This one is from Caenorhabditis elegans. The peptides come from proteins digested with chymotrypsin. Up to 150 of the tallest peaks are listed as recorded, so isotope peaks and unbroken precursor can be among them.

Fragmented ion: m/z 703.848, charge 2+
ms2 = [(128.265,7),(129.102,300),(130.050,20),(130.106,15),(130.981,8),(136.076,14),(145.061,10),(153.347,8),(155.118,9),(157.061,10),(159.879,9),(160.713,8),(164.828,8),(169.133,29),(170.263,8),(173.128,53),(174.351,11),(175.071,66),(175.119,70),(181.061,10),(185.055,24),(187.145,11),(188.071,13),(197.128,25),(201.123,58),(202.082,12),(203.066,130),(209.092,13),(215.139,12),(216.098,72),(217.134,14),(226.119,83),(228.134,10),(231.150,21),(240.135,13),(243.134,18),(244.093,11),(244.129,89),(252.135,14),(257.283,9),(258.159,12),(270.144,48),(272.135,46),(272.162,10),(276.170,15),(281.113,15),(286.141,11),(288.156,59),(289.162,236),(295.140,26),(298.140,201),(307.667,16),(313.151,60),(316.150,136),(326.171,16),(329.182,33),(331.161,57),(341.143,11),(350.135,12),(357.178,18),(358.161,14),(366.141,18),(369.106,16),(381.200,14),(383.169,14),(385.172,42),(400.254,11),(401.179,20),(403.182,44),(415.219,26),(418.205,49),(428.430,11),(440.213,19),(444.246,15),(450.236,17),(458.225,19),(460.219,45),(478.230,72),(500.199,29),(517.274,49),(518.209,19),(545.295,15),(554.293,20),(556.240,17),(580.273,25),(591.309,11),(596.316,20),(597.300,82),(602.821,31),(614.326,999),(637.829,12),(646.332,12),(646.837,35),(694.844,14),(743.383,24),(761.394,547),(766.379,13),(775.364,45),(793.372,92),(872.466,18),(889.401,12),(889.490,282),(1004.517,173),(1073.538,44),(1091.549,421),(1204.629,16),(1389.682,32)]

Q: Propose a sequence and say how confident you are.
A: DSISDKFPVENR, near certain

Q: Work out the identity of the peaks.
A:
mz,ion
175.119,y1
289.162,y2
418.205,y3
517.274,y4
614.326,y5
761.394,y6
381.200,y6^2+
889.490,y7
1004.517,y8
1091.549,y9
1204.629,y10
602.821,y10^2+
646.332,y11^2+
203.066,b2
316.150,b3
403.182,b4
518.209,b5
793.372,b7
272.135,y2-NH3
401.179,y3-NH3
596.316,y5-H2O
597.300,y5-NH3
743.383,y6-H2O
872.466,y7-NH3
1073.538,y9-H2O
637.829,y11-NH3^2+
185.055,b2-H2O
298.140,b3-H2O
385.172,b4-H2O
500.199,b5-H2O
775.364,b7-H2O
175.071,a2
288.156,a3
694.844,prec-H2O^2+
169.133,PV-CO internal
173.128,SI-CO internal
197.128,PV internal
201.123,SI internal
216.098,EN-CO internal
244.093,EN internal
244.129,DK internal
276.170,KF internal
313.151,SDK-H2O internal
326.171,PVE internal
331.161,SDK internal
440.213,PVEN internal
444.246,ISDK internal
478.230,SDKF internal

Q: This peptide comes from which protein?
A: T-complex protein 1 subunit epsilon (cct-5, P47209), residues 150 to 161.